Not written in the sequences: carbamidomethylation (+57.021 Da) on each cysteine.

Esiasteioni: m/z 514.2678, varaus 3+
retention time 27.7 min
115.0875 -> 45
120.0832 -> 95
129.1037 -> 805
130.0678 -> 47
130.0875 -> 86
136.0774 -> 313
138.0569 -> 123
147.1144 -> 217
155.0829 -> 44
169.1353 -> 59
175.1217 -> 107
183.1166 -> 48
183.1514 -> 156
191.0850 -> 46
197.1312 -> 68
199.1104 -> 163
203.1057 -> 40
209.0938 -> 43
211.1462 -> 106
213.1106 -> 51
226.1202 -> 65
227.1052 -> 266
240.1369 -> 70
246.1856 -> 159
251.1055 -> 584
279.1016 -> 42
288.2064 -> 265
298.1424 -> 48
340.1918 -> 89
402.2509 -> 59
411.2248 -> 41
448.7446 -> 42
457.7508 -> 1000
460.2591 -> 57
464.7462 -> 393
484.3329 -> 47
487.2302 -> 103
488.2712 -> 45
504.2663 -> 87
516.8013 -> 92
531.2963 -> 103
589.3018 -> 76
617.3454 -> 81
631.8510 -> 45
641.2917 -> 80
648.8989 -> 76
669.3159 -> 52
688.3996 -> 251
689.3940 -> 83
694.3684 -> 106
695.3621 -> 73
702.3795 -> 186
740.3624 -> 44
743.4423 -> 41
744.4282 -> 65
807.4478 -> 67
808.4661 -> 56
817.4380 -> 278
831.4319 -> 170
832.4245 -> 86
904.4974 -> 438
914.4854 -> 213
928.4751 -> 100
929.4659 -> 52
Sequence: DYTEKPLYENLR
Reliability: 0.99
Modifications: none
Chemical formula: C69H105N17O23
Calculated mass: 1539.7569 Da
Precursor mass error: +16.0 ppm
Explained intensity: 25%
Protein's organism: Homo sapiens
Termini: one end was not made by the enzyme
Order not fixed by the main ion series: D1-Y2, T3-E4
Fragment annotation: Y immonium at 136.0774; y1 at 175.1217; a2 at 251.1055; b2 at 279.1016; y2 at 288.2064; y3 at 402.2509; y8++ at 516.8013; y4 at 531.2963; y10++ at 631.8510; y5 at 694.3684; y6 at 807.4478; y7 at 904.4974

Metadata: Taxonomy: Homo sapiens. Human proximal tubular HK-2 cells were exposed to sodium oxalate (with sodium selenite also studied) to investigate oxalate-induced injury and ferroptosis by label-free proteomics. These runs hold untreated HK-2 cells and sodium oxalate-treated cells, three replicates each. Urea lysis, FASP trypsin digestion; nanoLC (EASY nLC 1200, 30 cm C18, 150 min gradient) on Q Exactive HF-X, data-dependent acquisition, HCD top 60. Sample details: strain: HK-2; material: cells; treatment: sodium oxalate. Cleaved with trypsin. Fragmentation | HCD.